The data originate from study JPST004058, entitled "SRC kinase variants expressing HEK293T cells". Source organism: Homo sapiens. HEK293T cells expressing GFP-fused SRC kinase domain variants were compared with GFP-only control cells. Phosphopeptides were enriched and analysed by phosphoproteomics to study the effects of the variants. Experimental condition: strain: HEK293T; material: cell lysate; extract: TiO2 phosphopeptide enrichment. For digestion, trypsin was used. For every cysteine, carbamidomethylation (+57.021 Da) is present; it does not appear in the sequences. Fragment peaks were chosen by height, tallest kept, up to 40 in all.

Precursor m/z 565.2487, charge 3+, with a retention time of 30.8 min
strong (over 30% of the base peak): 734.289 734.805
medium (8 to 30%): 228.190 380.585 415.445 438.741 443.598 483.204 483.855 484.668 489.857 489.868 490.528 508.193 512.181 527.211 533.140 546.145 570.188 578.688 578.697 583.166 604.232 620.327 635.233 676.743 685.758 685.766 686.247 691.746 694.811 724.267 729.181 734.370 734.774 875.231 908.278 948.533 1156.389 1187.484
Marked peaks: 527.211 (y3); 1156.389 (y7); 578.688 (y7 2+); 635.233 (y8 2+); 685.758 (y9 2+); 734.289 (y10 2+); 489.857 (y10 3+); 570.188 (y7-NH3 2+); 676.743 (y9-H2O 2+)
Peptide: IIPTLEEY[+79.9663]QHY[+79.9663]K, 0.90
PTMs: phosphorylation on Y8 and phosphorylation on Y11 | Formula: C72H110N16O27P2 | Calculated mass: 1692.7202 Da | Mass error: +2.4 ppm | Share of listed intensity explained: 34% | Bond coverage: 5 of 11 | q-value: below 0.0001 | Protein: Isoform 3 of Heterogeneous nuclear ribonucleoprotein K (HNRNPK, P61978-3)